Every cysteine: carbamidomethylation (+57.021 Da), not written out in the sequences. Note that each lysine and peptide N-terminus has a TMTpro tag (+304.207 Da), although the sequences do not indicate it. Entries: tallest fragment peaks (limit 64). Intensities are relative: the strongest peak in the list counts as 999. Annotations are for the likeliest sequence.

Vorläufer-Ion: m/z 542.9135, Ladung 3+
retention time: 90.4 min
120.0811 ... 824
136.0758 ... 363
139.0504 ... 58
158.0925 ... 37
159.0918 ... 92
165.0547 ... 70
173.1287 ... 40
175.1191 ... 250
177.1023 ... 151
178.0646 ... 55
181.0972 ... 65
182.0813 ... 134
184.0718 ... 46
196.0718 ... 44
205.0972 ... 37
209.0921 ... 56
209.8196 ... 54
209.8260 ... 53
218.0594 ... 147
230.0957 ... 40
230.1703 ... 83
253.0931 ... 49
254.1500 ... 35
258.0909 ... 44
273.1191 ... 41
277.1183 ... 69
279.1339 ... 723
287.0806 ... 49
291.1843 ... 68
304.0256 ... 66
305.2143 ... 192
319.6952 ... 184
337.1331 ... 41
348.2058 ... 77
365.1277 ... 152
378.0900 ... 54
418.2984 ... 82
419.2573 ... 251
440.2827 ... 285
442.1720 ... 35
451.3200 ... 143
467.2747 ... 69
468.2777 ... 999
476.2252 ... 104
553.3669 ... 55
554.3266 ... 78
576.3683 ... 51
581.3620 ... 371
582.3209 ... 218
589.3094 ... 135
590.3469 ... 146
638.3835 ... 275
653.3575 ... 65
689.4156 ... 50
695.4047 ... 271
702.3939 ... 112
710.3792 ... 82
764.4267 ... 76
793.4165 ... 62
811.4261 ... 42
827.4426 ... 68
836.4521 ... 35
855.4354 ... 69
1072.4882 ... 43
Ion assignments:
ion	m/z
y1	182.0813
y2	279.1339
b1	468.2777
b2	581.3620
b3	638.3835
b4	695.4047
b5	855.4354
b7	1072.4882
a1	440.2827
a2	553.3669
a5	827.4426
internal GF-CO	177.1023
internal GF	205.0972
internal GC	218.0594
internal FE	277.1183
internal CGF	365.1277
internal GCC	378.0900
imm. F	120.0811
imm. Y	136.0758
tag ion	305.2143
Likeliest peptide: YIGGCCGFEPY (0.99)
Chemical formula: C67[13C]7H104N14[15N]2O21S2; Calculated mass: 1625.7179 Da; Share of listed intensity explained: 60%; Bonds covered: 8 of 10; Neutral mass: 1625.719 Da; Termini: one end was not made by the enzyme; Order taken from the database: C6-G7, F8-E9

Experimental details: Material from Rattus norvegicus was analysed. Sample conditions: strain: Wistar (RjHan:WI), male; material: liver; fraction: 1. The proteins had been digested by trypsin. The measurements used Q Exactive HF as the mass spectrometer and HCD for fragmentation.